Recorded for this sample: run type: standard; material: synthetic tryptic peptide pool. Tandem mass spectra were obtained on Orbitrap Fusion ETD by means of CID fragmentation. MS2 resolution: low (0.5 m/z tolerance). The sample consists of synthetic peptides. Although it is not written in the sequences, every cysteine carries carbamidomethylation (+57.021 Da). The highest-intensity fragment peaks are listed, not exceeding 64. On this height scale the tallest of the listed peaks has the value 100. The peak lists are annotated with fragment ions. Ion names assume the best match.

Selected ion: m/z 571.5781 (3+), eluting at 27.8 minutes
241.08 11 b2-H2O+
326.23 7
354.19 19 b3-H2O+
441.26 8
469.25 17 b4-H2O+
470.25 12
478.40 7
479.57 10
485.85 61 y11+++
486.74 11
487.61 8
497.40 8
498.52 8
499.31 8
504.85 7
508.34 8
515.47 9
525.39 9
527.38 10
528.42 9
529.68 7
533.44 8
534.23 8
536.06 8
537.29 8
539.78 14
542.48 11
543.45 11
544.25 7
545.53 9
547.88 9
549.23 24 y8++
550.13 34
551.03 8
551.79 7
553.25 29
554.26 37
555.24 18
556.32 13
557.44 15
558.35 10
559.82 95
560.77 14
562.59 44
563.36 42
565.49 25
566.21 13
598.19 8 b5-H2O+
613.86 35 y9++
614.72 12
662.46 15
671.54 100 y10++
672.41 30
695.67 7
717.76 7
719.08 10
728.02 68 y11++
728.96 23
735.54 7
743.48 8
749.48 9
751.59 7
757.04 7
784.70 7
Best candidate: EELDETELYM[+15.9949]CHK
Reliability: probable
Formula: C71H109N17O28S2; Bond coverage: 4 of 12; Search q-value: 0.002; Observed mass: 1711.712 Da; Order not fixed by the main ion series: T6-K13